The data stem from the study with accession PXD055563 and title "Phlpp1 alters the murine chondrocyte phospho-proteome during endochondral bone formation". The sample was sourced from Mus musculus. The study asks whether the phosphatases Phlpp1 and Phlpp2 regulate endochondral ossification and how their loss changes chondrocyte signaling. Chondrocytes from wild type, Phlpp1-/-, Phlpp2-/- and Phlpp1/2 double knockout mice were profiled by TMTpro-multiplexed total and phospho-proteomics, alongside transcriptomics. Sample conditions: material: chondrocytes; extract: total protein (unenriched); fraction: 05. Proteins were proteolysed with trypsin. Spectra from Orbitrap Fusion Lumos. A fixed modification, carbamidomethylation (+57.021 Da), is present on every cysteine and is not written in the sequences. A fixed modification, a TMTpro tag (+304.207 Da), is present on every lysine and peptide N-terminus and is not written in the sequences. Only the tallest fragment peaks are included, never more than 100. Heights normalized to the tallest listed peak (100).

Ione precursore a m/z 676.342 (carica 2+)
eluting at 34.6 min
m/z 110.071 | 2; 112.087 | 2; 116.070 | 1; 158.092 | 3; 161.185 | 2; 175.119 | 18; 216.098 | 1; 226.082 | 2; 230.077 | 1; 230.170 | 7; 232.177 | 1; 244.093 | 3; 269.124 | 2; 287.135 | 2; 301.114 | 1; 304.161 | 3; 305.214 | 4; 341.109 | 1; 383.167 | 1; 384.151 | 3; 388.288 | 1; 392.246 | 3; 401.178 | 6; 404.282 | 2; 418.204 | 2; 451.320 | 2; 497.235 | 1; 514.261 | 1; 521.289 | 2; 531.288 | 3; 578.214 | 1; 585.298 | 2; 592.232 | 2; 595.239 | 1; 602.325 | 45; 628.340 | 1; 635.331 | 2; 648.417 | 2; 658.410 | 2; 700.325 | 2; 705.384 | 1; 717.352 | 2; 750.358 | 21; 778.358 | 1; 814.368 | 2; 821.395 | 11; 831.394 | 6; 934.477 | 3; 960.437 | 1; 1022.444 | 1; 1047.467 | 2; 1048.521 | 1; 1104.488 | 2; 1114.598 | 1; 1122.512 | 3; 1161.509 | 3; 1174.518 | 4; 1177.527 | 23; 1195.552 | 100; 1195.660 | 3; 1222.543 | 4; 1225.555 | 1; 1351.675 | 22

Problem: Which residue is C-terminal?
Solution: R, that is, arginine.

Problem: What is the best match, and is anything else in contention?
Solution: SENDALNER (prob. 99%)

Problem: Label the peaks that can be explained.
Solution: 112.087 (imm. R-NH3), 158.092 (y1-NH3+), 175.119 (y1+), 287.135 (y2-NH3+), 301.114 (int NDA), 304.161 (y2+), 305.214 (whole tag), 392.246 (b1+), 401.178 (y3-NH3+), 418.204 (y3+), 514.261 (y4-NH3+), 521.289 (b2+), 531.288 (y4+), 585.298 (y5-NH3+), 602.325 (y5+), 635.331 (b3+), 700.325 (y6-NH3+), 717.352 (y6+), 750.358 (b4+), 814.368 (y7-NH3+), 821.395 (b5+), 831.394 (y7+), 934.477 (b6+), 960.437 (y8+), 1048.521 (b7+), 1351.675 (precursor+)